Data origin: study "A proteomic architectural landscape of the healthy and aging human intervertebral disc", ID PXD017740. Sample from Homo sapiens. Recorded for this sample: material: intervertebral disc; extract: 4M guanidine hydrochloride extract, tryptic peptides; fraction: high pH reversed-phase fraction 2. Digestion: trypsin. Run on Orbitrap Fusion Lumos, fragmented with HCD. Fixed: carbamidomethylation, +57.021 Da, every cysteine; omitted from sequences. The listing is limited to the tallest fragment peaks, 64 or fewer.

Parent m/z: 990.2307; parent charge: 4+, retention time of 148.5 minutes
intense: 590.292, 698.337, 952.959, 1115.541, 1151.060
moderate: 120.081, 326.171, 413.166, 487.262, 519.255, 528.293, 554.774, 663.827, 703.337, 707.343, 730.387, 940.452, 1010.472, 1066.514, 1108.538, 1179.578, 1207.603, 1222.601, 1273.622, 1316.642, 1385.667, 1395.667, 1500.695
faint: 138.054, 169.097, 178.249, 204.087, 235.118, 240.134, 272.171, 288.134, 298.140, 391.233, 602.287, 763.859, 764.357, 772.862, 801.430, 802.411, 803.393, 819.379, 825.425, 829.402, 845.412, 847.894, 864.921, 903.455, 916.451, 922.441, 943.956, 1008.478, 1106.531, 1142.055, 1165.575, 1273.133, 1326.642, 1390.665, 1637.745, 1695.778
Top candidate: HPPPVPAEDPAAFSMLAPLDPLGHN(+0.98)YGVYTVTDQSPR
Match confidence: very strong
Modifications: deamidation on N25; Monoisotopic mass: 3956.9043 Da; Error: -2.7 ppm; Bonds covered: 27 of 36; Measured neutral mass: 3956.894 Da
Peak annotations: 272.171 (y2 +PR), 487.262 (y4 +QS), 602.287 (y5 +D), 703.337 (y6 +T), 802.411 (y7 +V), 903.455 (y8 +T), 1066.514 (y9 +Y), 1165.575 (y10 +V), 1222.601 (y11 +G), 1385.667 (y12 +Y), 1500.695 (y13 +N(+0.98)), 1637.745 (y14 +H), 819.379 (y14++), 847.894 (y15++ +G), 952.959 (y17++ +PL), 1010.472 (y18++ +D), 1115.541 (y20++ +PL), 1151.060 (y21++ +A), 1207.603 (y22++ +L), 1273.133 (y23++ +M), 1316.642 (y24++ +S), 235.118 (b2 +HP), 528.293 (b5 +PPV), 825.425 (b8 +PAE), 940.452 (b9 +D), 519.255 (b10++ +P), 1108.538 (b11 +A), 554.774 (b11++), 1179.578 (b12 +A), 590.292 (b12++), 1326.642 (b13 +F), 663.827 (b13++), 707.343 (b14++ +S), 772.862 (b15++ +M), 829.402 (b16++ +L), 864.921 (b17++ +A), 943.956 (y17-H2O++), 1106.531 (y20-H2O++), 1142.055 (y21-H2O++), 922.441 (b9-H2O), 1395.667 (b14-H2O), 698.337 (b14-H2O++), 763.859 (b15-H2O++), 169.097 (PA internal), 240.134 (PAA internal), 298.140 (PAE internal), 326.171 (PLD internal), 391.233 (PPPV internal), 413.166 (PAED internal), 120.081 (immonium F), 764.357 (b15-H2O++ iso1)